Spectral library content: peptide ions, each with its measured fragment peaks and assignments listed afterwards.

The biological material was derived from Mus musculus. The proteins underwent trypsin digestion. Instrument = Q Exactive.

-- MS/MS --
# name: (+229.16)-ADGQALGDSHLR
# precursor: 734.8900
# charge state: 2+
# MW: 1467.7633
110.072 (35) "H immonium"
110.079 (3)
157.132 (3)
158.093 (3) "y1-NH3"
173.149 (4)
175.105 (2)
175.119 (44) "y1"
175.157 (3)
176.160 (3)
223.155 (2)
225.097 (5) "int(SH)"
230.148 (3)
230.170 (59) "cleaved tag"
273.212 (13) "a1"
288.202 (5) "y2"
301.206 (11) "b1"
319.217 (3)
338.182 (5) "int(SHL)"
344.250 (3)
376.275 (4)
376.842 (3)
416.234 (60) "b2"
425.259 (3) "y3"
473.325 (13)
495.263 (8) "y4-NH3"
512.294 (100) "y4"
573.320 (4) "a4"
577.291 (11)
582.279 (3) "b10-H2O^2"
591.285 (3) "b10^2"
601.314 (18) "b4"
633.818 (3)
644.354 (4) "a5"
647.828 (4) "b11^2"
656.836 (3)
672.352 (20) "b5"
684.342 (5) "y6"
685.960 (29)
686.454 (39)
695.453 (9)
704.875 (12)
717.356 (3)
725.885 (25) "precursor-H2O^2"
726.378 (48) "precursor-NH3^2"
785.428 (12) "b6"
797.424 (3) "y7"
868.453 (5) "y8"
899.565 (4)
957.485 (65) "b8"
1026.486 (8)
1044.513 (17) "b9"
1053.542 (46) "y10"
1055.521 (3)
1168.553 (13) "y11"
1181.574 (8) "b10"
1239.609 (4)
1294.614 (8)
1295.626 (9)
1310.630 (10)
1311.645 (32)
1312.639 (32)
1313.659 (30)
Confidence in the match: 99%